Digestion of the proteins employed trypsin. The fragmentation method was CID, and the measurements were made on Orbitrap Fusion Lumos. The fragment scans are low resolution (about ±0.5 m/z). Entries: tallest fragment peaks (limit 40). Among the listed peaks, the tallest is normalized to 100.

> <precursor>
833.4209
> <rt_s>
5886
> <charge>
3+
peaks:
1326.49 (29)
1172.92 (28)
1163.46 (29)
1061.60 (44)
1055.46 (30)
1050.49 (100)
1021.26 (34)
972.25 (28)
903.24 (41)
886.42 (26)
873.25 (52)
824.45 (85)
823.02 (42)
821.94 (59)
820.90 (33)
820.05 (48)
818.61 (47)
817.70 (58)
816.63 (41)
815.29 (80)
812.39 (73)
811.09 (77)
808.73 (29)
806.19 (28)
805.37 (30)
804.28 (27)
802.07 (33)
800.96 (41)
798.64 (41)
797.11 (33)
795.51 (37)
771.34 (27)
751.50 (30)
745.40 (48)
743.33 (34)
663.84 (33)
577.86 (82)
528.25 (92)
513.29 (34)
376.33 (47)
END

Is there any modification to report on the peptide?
Yes. Modification entry: a TMT 6/10/11-plex tag on the N-terminus, carbamidomethylation on C12 and a TMT 6/10/11-plex tag on K16.

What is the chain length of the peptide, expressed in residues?
Number of residues: 16.

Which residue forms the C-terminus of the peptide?
K (lysine).

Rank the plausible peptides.
[+229.1629]-AEWEQVTVYLFC[+57.0215]DDHK[+229.1629]
Assignment confidence: 0.99
Other possibilities: -

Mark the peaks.
y1: 376.33
y2: 513.29
y4: 743.33
y5: 903.24
y6: 1050.49
y7: 1163.46
y8: 1326.49
y8^2: 663.84
b4: 745.40
b5: 873.25
b6: 972.25
b11^2: 798.64
y5-NH3: 886.42
y11-H2O^2: 804.28
b8-H2O^2: 577.86

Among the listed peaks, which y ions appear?
y1, y2, y4, y5, y6, y7 and y8.

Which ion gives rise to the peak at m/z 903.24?
m/z 903.24 is assigned as y5, that is, the last 5 residues (CDDHK), charge 1+.

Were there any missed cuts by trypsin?
Missed sites: 0.